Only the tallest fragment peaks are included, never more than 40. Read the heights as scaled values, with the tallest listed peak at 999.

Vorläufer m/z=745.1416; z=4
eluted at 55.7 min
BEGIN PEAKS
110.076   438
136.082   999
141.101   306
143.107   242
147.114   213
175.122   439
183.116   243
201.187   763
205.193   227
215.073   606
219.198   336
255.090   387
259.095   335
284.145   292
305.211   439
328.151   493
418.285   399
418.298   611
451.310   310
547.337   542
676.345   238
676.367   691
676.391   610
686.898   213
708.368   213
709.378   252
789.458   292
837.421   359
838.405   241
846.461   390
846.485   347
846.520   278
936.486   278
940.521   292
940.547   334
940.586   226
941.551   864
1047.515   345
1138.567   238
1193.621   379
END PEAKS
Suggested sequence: [iTRAQ8plex]-LEELGYELK[iTRAQ8plex]DDQVESLFWR
Match confidence: high
Modified residues: an iTRAQ 8-plex tag on the N-terminus and an iTRAQ 8-plex tag on K9
Calculated mass: 2976.5694 Da
Precursor error: -10.8 ppm
From protein: 2-isopropylmalate synthase (Ahy_A09g041734, A0A445BDM9)
Protein's organism: Arachis hypogaea
Stretches of unproven order: Y6-Q12, E14-W18
Peaks accounted for:
BEGIN PEAKS
110.076   438 "none"
136.082   999 "none"
141.101   306 "none"
143.107   242 "none"
147.114   213 "none"
175.122   439 "y1"
183.116   243 "none"
201.187   763 "none"
205.193   227 "none"
215.073   606 "none"
219.198   336 "none"
255.090   387 "none"
259.095   335 "none"
284.145   292 "none"
305.211   439 "intact tag"
328.151   493 "none"
418.285   399 "none"
418.298   611 "b1"
451.310   310 "none"
547.337   542 "b2"
676.345   238 "none"
676.367   691 "none"
676.391   610 "b3"
686.898   213 "none"
708.368   213 "none"
709.378   252 "none"
789.458   292 "b4"
837.421   359 "y6"
838.405   241 "none"
846.461   390 "none"
846.485   347 "b5"
846.520   278 "none"
936.486   278 "y7"
940.521   292 "none"
940.547   334 "none"
940.586   226 "none"
941.551   864 "none"
1047.515   345 "y8-NH3"
1138.567   238 "none"
1193.621   379 "none"
END PEAKS

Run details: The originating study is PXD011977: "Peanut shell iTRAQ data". This sample is of Arachis hypogaea origin. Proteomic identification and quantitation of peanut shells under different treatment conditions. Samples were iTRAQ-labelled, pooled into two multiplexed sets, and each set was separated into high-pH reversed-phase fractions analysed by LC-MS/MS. Sample details: run type: fraction series; material: shell; extract: high-pH reversed-phase peptide fraction; itraq channels: mixed treatment conditions. The digestion used trypsin. MS used: TripleTOF 5600.